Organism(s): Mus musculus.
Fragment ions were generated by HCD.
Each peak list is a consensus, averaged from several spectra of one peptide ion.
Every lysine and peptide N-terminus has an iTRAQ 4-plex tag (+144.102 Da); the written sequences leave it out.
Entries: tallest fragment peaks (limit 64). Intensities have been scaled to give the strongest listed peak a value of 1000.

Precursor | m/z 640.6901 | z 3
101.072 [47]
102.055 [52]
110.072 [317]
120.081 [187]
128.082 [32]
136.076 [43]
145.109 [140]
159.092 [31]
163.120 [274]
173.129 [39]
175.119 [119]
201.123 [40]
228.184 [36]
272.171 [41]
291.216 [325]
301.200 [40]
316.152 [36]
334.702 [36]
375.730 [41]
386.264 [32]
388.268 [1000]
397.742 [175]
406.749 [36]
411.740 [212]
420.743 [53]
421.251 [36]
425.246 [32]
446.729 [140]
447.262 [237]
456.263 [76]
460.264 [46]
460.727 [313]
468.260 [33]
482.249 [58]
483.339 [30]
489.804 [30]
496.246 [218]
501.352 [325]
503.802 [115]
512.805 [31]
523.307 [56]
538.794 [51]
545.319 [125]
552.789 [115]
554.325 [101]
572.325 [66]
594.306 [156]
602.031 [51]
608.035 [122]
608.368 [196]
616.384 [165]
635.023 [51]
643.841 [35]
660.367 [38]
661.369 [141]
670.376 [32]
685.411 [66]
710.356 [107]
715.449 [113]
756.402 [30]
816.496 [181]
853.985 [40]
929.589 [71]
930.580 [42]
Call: TRTS[Phospho]LHALTVDLPK (prob. 45%); alternatively T[Phospho]RTSLHALTVDLPK (prob. 35%); alternatively TRT[Phospho]SLHALTVDLPK (prob. 15%)
Too few site-determining ions to place the modification firmly.
Organism: Mus musculus
Fragment assignments (top candidate): imm. H (110.072) | whole tag (145.109) | internal-TV-CO (173.129) | internal-TV (201.123) | y1 (291.216) | internal-TVD (316.152) | y2 (388.268) | b6-H3PO4++ (411.740) | internal-VDLP (425.246) | b7-H3PO4++ (447.262) | b6++ (460.727) | y3-H2O (483.339) | b7++ (496.246) | y3 (501.352) | b8-H3PO4++ (503.802) | b8++ (552.789) | b9-H3PO4++ (554.325) | b4-H3PO4 (572.325) | b9-H2O++ (594.306) | prec-H3PO4+++ (608.035) | prec-H3PO4+++ isotope (608.368) | y4 (616.384) | prec-NH3+++ (635.023) | b10-H2O++ (643.841) | b11-H3PO4++ (661.369) | b5-H3PO4 (685.411) | b11++ (710.356) | y5 (715.449) | y6 (816.496) | y7 (929.589) | y7 isotope (930.580)